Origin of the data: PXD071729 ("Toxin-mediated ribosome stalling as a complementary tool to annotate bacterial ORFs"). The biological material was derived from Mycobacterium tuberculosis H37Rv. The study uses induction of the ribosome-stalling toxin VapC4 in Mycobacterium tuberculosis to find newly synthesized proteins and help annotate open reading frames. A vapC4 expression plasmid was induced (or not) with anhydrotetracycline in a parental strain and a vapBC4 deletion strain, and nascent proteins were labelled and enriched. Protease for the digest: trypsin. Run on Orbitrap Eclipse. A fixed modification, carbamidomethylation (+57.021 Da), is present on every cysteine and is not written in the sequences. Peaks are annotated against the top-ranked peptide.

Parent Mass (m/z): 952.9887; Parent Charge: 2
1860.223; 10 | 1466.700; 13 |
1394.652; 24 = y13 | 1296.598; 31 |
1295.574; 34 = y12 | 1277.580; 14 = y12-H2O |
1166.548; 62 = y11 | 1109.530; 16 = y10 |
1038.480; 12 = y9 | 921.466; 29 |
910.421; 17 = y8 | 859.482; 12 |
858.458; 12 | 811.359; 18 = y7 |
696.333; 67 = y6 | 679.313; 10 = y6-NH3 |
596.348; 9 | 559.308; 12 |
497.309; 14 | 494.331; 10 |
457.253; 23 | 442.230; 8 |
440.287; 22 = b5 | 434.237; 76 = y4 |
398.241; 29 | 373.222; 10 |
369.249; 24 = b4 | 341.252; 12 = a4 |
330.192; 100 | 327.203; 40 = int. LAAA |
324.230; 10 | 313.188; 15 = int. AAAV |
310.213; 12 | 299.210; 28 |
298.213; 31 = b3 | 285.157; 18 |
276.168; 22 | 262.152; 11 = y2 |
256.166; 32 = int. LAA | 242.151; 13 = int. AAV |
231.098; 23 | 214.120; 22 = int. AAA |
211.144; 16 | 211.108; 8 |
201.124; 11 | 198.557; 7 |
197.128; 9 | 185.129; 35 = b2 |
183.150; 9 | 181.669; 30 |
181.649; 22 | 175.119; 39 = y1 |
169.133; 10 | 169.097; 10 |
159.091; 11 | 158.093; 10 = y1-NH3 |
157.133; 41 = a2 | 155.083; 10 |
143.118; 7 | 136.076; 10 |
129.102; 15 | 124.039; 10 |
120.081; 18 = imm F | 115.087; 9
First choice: AILAAAVEGAQVDFDTASR (confidence 99%)
Modified residues: none
Formula: C82H133N23O29
Mass error: -0.6 ppm
Intensity explained: 53%
Taxon: Mycobacterium tuberculosis
Precursor neutral mass: 1903.963 Da
Residues whose order the peaks leave open: A1-I2, F14-D15, T16-A17